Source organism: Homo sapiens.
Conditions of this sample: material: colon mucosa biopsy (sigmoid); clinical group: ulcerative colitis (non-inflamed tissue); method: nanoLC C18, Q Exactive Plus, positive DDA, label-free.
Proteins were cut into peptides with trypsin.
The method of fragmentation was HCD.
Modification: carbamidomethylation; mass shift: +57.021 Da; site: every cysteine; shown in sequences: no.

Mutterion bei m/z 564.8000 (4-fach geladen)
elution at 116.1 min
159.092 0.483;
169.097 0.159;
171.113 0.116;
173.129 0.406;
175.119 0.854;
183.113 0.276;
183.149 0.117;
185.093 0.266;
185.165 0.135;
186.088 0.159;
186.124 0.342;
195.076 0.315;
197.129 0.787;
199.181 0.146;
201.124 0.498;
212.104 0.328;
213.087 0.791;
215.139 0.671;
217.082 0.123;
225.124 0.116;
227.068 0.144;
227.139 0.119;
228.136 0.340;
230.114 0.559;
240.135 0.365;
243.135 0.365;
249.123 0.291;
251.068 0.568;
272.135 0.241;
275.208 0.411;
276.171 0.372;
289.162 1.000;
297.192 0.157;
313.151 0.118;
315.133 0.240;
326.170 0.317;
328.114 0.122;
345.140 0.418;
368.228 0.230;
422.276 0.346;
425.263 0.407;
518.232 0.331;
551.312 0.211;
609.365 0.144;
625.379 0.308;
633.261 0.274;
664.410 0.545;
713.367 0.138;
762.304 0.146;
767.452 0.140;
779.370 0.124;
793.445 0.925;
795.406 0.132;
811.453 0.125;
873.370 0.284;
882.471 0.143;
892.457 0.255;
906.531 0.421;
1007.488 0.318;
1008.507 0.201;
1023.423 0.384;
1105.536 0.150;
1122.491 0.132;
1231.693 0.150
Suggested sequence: TQDPAKAPN[+0.9840]TPDILEIEFKK (prob. 0.85)
Modified residues: deamidation on N9
Calculated mass: 2255.1685 Da
Matched intensity: 26%
Bond coverage: 7 of 19
Protein: Argininosuccinate synthase (ASS1, P00966)
Protein positions: 210-229
Species: Homo sapiens
Neutral mass: 2255.171 Da
Identified fragments: [(212.10, "b_2-H2O"), (213.09, "b_2-NH3"), (230.11, "b_2"), (275.21, "y_2"), (297.19, "int PAK"), (326.17, "int PDI"), (328.11, "b_3-NH3"), (345.14, "b_3"), (368.23, "int PAKA"), (422.28, "y_3"), (793.45, "y_6"), (906.53, "y_7"), (1231.69, "y_10")]